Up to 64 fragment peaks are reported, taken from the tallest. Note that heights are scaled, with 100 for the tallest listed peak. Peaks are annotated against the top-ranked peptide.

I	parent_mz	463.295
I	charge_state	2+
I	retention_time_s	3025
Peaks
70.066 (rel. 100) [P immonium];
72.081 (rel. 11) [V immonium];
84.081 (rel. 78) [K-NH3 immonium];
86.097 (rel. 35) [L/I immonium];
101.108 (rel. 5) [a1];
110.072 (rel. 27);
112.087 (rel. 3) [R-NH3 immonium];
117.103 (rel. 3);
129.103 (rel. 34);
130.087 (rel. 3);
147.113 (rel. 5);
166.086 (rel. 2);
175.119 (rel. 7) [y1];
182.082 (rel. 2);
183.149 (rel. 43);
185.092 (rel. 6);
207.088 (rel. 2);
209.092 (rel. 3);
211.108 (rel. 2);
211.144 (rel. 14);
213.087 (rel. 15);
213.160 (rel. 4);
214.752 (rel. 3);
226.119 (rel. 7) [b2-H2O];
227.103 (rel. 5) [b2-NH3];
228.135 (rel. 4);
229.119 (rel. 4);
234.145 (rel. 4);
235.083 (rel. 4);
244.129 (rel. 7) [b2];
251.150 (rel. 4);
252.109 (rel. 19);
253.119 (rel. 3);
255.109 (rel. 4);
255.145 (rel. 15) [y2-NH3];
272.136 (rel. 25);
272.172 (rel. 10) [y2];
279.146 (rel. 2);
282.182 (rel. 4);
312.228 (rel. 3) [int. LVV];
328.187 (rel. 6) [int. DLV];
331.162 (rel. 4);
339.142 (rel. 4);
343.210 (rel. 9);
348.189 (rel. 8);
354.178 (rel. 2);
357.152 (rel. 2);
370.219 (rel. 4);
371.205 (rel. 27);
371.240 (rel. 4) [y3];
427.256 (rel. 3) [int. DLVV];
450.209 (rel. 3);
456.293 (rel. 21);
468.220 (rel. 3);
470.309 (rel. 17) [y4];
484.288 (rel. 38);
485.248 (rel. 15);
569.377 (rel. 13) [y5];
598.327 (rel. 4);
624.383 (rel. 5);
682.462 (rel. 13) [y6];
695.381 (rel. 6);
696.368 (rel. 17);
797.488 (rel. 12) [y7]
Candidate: KDLVVVPR - confident, 99%
Modified residues: none | Chemical formula: C42H76N12O11 | Share of listed intensity explained: 46% | From protein: Small ribosomal subunit protein uS5 (rpsE, P66578) | Residues: 69-76 | Organism: Staphylococcus aureus | Precursor neutral mass: 924.575 Da
Probably mixed in: RDVLPDPIHNSK, 3+, precursor 464.25. Ions: y1 147.11, y2 234.15, b2 272.14, y3 348.19, b3 371.21, b4 484.29, y4 485.25, y5 598.33, y6 695.38, b6 696.37

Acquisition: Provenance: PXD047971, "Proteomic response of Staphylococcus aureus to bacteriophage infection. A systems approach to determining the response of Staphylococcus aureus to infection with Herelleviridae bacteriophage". The sample analysed here came from Staphylococcus aureus. Conditions of this sample: strain: SA191REV (sequence type 239); material: cells; medium: LB. The protease used was trypsin. The instrument used was Q Exactive HF.